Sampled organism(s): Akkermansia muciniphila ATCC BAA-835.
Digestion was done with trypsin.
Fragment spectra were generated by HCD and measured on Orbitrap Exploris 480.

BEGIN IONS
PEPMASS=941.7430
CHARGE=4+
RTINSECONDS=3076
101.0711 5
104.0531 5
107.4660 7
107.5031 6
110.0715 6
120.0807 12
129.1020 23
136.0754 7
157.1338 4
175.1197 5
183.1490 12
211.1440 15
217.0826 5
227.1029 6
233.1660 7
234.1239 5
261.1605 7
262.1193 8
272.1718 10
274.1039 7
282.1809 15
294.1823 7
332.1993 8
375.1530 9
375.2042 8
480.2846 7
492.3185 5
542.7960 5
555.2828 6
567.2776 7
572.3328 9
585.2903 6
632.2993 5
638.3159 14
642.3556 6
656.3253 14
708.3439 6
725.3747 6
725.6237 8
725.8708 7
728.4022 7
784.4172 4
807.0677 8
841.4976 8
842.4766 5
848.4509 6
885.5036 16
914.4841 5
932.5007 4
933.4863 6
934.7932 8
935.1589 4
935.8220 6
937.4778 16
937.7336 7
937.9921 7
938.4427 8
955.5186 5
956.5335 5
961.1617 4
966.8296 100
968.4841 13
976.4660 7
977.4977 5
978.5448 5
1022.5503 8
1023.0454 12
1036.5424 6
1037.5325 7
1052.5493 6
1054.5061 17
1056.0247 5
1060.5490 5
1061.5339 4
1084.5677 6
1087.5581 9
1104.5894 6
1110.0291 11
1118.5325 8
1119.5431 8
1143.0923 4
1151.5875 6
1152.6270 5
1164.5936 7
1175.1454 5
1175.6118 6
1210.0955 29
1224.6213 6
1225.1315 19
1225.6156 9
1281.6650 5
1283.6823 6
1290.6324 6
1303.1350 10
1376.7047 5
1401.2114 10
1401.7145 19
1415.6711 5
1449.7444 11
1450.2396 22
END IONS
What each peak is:
175.1197	y1
572.3328	y4
784.4172	y6
968.4841	y14 2+
1210.0955	y19 2+
807.0677	y19 3+
1303.1350	y21 2+
1401.2114	y23 2+
1449.7444	y24 2+
966.8296	y24 3+
274.1039	b3
375.1530	b4
585.2903	b6
656.3253	b7
567.2776	b6-H2O
638.3159	b7-H2O
848.4509	b9-H2O
937.4778	precursor-NH3 4+
282.1809	internal PLA
294.1823	internal PPV
480.2846	internal PPVSV
492.3185	internal PLAPL
101.0711	imm Q
104.0531	imm M
110.0715	imm H
120.0807	imm F
937.7336	precursor-NH3 4+ 13C
937.9921	precursor-NH3 4+ 13C2
1401.7145	y23 2+ 13C
1450.2396	y24 2+ 13C
Candidate peptides:
* SADTPLAPLPPVSVPTVADQVWRMWQHPDFHIR (90%)
Formula: C173H259N47O46S
Precursor mass error: +8.9 ppm
Explained intensity: 44%
Backbone bonds with an ion: 12 of 32
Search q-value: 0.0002
Source protein: TonB C-terminal domain-containing protein (Amuc_0285, B2UMS1)
Order not shown by the fragments: S1-D3, P5-L6, P8-L9, P11-V12, S13-V14, P15-D19, Q20-H27, P28-D29, F30-I32